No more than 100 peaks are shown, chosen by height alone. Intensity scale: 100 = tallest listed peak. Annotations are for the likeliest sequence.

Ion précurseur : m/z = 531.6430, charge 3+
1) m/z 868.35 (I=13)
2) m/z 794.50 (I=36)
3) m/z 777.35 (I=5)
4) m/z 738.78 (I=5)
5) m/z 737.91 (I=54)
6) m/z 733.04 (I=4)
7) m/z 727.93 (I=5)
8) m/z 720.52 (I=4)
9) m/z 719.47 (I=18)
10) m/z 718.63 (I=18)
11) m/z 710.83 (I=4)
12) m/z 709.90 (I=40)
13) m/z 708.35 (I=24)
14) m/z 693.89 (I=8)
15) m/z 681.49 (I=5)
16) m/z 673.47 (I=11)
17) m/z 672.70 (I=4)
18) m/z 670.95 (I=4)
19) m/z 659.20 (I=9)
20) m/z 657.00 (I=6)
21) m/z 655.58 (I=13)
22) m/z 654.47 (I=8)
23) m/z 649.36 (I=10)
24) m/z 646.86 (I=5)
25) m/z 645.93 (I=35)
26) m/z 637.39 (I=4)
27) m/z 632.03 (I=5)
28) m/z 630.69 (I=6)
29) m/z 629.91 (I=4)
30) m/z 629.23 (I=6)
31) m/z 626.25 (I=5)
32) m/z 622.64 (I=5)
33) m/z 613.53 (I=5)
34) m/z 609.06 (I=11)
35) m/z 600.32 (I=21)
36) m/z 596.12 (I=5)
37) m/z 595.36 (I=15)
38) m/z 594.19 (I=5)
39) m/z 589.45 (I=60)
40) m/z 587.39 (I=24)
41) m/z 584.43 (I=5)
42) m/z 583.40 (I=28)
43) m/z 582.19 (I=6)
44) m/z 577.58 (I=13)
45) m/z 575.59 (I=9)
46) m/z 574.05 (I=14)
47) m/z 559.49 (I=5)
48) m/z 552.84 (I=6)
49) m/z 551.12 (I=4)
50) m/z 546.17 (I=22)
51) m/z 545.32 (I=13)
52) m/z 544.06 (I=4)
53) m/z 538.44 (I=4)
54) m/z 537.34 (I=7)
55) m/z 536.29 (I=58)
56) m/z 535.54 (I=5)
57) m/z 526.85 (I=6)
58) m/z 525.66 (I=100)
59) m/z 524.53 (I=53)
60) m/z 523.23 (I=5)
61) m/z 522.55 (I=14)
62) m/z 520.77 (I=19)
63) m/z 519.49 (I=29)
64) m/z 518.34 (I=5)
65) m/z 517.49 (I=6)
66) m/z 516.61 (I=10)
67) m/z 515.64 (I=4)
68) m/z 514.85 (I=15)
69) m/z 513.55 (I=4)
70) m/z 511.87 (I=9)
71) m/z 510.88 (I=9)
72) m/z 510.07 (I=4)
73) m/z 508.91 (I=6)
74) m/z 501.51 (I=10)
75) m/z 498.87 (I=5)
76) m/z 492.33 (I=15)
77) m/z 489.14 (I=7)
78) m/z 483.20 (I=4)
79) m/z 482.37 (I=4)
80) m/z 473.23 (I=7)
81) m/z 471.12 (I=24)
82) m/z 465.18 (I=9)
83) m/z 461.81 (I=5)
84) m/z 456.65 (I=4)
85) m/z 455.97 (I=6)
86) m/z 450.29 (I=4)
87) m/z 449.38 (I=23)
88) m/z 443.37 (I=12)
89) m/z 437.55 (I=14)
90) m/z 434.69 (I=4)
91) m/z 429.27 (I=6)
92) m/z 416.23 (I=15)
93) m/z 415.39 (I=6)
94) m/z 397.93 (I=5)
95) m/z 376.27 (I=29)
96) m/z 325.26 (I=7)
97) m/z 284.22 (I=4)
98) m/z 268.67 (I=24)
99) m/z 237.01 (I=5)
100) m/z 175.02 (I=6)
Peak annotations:
  175.02 y1
  416.23 y3
  443.37 b5++
  524.53 b6++
  525.66 parent-H2O+++
  545.32 y4
  589.45 b7++
  595.36 b3-NH3 or y9-H2O++
  645.93 b8++
  708.35 y5
  709.90 b9++
  868.35 y6
Sequences that fit:
1. [TMT6plex]-RLILC[Carbamidomethyl]YEIQR (confidence 0.99)
PTMs: a TMT 6/10/11-plex tag on the N-terminus and carbamidomethylation on C5
Calculated mass: 1591.9071 Da
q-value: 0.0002
Residues the ladder does not order: R1-L4

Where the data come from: The biological material was derived from Homo sapiens. Protein cleavage by trypsin. MS2 spectra: CID, acquired on Orbitrap Fusion. Fragment m/z values are accurate only to about 0.5.